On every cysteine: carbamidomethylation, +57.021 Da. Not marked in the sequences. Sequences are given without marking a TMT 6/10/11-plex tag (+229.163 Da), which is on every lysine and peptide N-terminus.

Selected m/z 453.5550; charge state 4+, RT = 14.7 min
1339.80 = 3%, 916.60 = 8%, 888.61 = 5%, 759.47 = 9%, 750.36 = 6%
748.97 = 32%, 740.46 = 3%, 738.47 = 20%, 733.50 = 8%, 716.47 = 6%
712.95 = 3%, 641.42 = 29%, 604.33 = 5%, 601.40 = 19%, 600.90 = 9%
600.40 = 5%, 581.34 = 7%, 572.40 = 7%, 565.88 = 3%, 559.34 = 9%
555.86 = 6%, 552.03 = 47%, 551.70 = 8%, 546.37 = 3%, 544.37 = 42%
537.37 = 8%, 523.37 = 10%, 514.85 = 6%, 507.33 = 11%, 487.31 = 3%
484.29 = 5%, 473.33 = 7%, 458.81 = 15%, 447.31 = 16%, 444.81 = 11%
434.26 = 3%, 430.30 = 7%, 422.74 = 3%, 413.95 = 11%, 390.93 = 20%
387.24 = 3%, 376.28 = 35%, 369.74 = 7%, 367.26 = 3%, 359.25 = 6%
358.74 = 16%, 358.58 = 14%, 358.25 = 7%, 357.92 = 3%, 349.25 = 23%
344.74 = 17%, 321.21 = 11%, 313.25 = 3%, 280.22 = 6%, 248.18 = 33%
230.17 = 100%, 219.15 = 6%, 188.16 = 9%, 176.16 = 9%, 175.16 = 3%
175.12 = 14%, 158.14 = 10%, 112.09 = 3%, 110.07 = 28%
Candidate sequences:
#1 KEKPPPAK, near certain
PTMs: only the fixed ones
Calculated mass: 1810.1852 Da
Error: +3.1 ppm
Explained intensity: 41%
Backbone bonds with an ion: 6 of 7
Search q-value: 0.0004
Source protein: Titin (TTN, Q8WZ42)
Measured neutral mass: 1810.191 Da
Fragment ions: 230.17 intact tag, 321.21 y4^2+, 358.58 b3^3+, 358.74 b2^2+, 359.25 y1-NH3, 369.74 y5^2+, 376.28 y1, 390.93 b4^3+, 447.31 y2, 537.37 b3^2+, 544.37 y3, 641.42 y4, 716.47 b2, 738.47 y5

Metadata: In terms of species, the sample is from Homo sapiens. Sample conditions: run type: fraction series; material: synovial tissue; mixed groups: rheumatoid arthritis pools and osteoarthritis pools; extract: high pH reversed-phase peptide fraction. Digestion: trypsin. MS instrument: Q Exactive | fragmentation: HCD.